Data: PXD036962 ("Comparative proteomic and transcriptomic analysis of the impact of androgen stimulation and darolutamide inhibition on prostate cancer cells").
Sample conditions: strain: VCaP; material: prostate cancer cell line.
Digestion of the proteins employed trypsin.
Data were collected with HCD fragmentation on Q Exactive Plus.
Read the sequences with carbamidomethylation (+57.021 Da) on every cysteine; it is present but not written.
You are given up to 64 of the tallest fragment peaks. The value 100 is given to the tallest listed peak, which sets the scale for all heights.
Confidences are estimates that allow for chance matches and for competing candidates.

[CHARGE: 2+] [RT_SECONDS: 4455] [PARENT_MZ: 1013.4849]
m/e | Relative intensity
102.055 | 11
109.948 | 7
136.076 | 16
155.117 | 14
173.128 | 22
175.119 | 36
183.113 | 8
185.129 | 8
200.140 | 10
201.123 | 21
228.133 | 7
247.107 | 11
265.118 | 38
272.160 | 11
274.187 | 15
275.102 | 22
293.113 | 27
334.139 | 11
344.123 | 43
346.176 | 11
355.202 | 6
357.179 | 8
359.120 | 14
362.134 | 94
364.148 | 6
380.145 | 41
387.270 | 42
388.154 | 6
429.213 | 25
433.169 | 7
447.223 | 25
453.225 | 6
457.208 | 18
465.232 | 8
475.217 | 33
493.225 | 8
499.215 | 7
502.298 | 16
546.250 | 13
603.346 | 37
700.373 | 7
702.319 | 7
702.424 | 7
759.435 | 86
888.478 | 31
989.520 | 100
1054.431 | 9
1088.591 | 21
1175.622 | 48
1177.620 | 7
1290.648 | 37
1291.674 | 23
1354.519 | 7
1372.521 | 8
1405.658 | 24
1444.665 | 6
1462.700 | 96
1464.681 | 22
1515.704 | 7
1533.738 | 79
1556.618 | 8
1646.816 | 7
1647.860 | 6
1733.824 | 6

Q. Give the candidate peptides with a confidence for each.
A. EYSIAGDDSVTEGVTDLVR (almost certain, 99%)

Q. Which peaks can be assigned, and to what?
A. a1 = 102.055 | immonium Y = 136.076 | int SI-CO = 173.128 | y1 = 175.119 | int SI-H2O = 183.113 | int IA = 185.129 | int SI = 201.123 | a2 = 265.118 | int SIA = 272.160 | y2 = 274.187 | b2-H2O = 275.102 | b2 = 293.113 | int AGDD = 359.120 | b3-H2O = 362.134 | b3 = 380.145 | y3 = 387.270 | a4 = 465.232 | b4-H2O = 475.217 | b4 = 493.225 | y4 = 502.298 | b5-H2O = 546.250 | y5 = 603.346 | y7 = 759.435 | y8 = 888.478 | y9 = 989.520 | y10 = 1088.591 | y11 = 1175.622 | y12 = 1290.648 | y14 = 1462.700 | y15 = 1533.738 | y16 = 1646.816